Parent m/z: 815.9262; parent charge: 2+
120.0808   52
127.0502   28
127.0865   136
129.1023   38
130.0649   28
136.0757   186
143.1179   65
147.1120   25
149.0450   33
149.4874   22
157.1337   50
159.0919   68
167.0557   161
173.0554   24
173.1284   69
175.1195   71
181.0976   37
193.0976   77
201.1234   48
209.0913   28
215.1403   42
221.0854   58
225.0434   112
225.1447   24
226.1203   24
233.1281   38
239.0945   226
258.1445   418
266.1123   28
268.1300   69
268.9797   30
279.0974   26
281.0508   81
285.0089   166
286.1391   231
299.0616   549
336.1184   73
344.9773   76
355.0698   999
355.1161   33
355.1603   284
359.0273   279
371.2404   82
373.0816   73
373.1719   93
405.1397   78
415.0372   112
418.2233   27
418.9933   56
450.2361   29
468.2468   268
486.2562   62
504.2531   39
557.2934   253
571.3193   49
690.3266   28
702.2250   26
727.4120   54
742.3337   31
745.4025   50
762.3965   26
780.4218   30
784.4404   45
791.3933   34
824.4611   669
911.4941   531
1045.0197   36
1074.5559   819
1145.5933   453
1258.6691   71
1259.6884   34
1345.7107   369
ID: D(cam)LSLAYSPGVAEPVR
Match probability: 80%
Next best: (cam)-DLSLAYSPGVAEPVR (prob. 5%)
Precursor neutral mass: 1629.838 Da
Identified fragments for the first candidate: y1+ at 175.1195; y3+ at 371.2404; y5+ at 571.3193; y7+ at 727.4120; y8+ at 824.4611; y9+ at 911.4941; y10+ at 1074.5559; y11+ at 1145.5933; y12+ at 1258.6691; y13+ at 1345.7107; b2+ at 286.1391; b3+ at 373.1719; b4+ at 486.2562; b5+ at 557.2934; b2-H2O+ at 268.1300; b3-H2O+ at 355.1603; b4-H2O+ at 468.2468; a2+ at 258.1445; LS-CO internal at 173.1284; LS internal at 201.1234; imm Y at 136.0757

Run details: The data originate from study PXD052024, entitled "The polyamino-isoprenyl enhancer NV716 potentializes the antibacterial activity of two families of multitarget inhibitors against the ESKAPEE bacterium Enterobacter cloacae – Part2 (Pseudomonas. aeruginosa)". Species: Pseudomonas aeruginosa BWHPSA046. Conditions of this sample: strain: PAO1; material: total cell lysate; extract: streptavidin enrichment of desthiobiotin-clicked proteins. Cleaved with trypsin. Measurements were performed with Q Exactive Plus as the instrument. Fragment m/z values are singly charged equivalents where a charge could be assigned, and as recorded otherwise.